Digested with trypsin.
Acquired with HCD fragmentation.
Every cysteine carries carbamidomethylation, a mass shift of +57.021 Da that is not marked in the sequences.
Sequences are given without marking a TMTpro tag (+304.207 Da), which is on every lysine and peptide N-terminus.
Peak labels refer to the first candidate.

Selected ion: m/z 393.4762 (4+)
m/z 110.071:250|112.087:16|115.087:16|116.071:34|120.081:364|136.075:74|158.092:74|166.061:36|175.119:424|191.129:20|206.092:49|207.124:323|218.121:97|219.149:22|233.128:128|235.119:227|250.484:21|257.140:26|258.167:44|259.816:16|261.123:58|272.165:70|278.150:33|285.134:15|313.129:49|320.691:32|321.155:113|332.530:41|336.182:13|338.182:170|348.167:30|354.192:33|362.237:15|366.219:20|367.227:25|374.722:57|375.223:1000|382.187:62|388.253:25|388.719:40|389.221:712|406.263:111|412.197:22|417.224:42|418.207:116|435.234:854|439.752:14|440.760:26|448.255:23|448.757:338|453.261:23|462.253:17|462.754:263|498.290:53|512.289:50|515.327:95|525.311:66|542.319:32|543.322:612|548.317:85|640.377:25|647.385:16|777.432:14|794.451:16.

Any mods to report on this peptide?
No.

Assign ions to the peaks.
175.12 is y1, 338.18 is y2, 435.23 is y3, 218.12 is y3^2, 548.32 is y4, 647.39 is y5, 794.45 is y6, 406.26 is b1, 543.32 is b2, 272.17 is b2^2, 640.38 is b3, 320.69 is b3^2, 777.43 is b4, 389.22 is b4^2, 259.82 is b4^3, 462.75 is b5^2, 512.29 is b6^2, 158.09 is y1-NH3, 321.16 is y2-NH3, 417.22 is y3-H2O, 418.21 is y3-NH3, 525.31 is b2-H2O, 515.33 is a2, 207.12 is int. HP-CO, 233.13 is int. PY-CO, 235.12 is int. HP, 257.14 is int. HF-CO, 261.12 is int. PY, 285.13 is int. HF, 382.19 is int. PHF, 110.07 is immonium H, 112.09 is immonium R-NH3, 120.08 is immonium F, 136.08 is immonium Y

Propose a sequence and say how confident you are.
THPHFVIPYR (confidence 0.99)

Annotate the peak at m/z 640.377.
The m/z 640.377 peak is b3, meaning the first 3 residues (THP), charge 1+.